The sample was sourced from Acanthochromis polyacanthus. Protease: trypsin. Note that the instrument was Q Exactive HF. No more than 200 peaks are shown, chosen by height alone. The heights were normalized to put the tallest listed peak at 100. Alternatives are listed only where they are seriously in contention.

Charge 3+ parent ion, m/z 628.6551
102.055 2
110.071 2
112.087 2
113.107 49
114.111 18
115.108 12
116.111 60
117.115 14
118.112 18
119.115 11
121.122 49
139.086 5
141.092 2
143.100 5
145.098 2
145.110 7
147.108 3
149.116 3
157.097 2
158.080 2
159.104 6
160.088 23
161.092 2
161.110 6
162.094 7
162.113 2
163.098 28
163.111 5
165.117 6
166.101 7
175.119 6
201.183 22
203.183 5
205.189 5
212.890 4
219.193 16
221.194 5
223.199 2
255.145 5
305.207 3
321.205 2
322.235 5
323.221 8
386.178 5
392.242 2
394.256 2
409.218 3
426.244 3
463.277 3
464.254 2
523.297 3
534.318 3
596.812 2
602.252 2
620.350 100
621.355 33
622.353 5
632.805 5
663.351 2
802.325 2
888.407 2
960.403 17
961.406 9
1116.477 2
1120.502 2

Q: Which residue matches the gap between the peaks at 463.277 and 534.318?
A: The spacing comes out at 71.041. That corresponds to alanine (A), residue mass 71.037.

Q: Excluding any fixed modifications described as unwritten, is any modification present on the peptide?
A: Yes. The peptide carries the following: an iTRAQ 8-plex tag on the N-terminus.

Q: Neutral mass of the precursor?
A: With 1.00728 as the proton mass, (m/z − 1.00728) × 3 = 1882.943 Da.

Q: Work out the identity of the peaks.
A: 102.055: immonium E, 112.087: immonium R-NH3, 113.107: reporter ion, 114.111: reporter ion, 115.108: reporter ion, 116.111: reporter ion, 117.115: reporter ion, 118.112: reporter ion, 119.115: reporter ion, 121.122: reporter ion, 175.119: y1, 255.145: y2-NH3, 386.178: GGRD internal, 392.242: b1, 409.218: y4-NH3, 426.244: y4, 463.277: b2, 523.297: y5, 534.318: b3, 620.350: y6, 621.355: y6 13C, 622.353: y6 13C2, 632.805: b10++, 663.351: b4

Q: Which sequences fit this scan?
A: (itraq8)-SAAESEGGRDPPPGPR
P(correct): 0.99
Alternatives: none

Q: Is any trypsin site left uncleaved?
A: 1, located after R9.

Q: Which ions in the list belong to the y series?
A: y1, y4, y5 and y6.

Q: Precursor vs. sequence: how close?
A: Referenced to the computed m/z of 628.6553, the error is -0.3 ppm.